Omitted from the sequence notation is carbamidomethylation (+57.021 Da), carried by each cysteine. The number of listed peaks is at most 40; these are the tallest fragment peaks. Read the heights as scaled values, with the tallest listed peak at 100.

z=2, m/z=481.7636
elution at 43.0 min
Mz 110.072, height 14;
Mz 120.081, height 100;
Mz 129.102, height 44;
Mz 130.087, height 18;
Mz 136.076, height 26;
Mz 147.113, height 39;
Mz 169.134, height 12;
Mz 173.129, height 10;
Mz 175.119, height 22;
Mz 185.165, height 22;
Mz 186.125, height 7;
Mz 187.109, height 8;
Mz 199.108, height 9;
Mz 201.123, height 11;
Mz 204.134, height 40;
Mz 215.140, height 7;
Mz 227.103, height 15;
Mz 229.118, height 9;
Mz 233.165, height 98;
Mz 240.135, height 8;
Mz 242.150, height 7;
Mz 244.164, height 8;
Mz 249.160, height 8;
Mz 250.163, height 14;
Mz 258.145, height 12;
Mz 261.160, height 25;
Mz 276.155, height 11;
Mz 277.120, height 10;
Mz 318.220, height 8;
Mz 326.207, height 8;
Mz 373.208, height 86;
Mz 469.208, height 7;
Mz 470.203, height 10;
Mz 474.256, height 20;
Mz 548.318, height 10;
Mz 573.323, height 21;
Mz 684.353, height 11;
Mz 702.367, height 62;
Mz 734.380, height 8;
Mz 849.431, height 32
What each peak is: imm. F = 120.08, a(2) = 233.17, y(3) = 373.21, y(6) = 702.37, y(1)-H2O = 129.10, y(1) = 147.11, y(7) = 849.43, b(2) = 261.16, y(5) = 573.32, y(4) = 474.26, y(1)-NH3 = 130.09, int PE = 227.10, y(2)-H2O = 258.15, y(6)-H2O = 684.35, int VT = 201.12, y(2) = 276.16, int VT-CO = 173.13, int FE = 277.12, int TP = 199.11, y(4)-NH3^2 = 229.12
Proposed peptide: LFEVTPEK - almost certain
Elemental formula: C45H71N9O14
Calculated mass: 961.5120 Da
Error: +0.6 ppm
From protein: U3 small nucleolar RNA-associated protein 4 homolog (Utp4, Q8R2N2)
Protein's organism: Mus musculus
Precursor neutral mass: 961.513 Da

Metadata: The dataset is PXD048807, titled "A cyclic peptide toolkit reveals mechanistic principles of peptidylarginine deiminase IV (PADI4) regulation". The sample material stems from Mus musculus. The sample: strain: E14 mouse embryonic stem cells; material: cell lysate; genotype: stable expression of human PADI4; extract: cyclic peptide pull-down. Digested with trypsin. These are HCD spectra acquired on Q Exactive.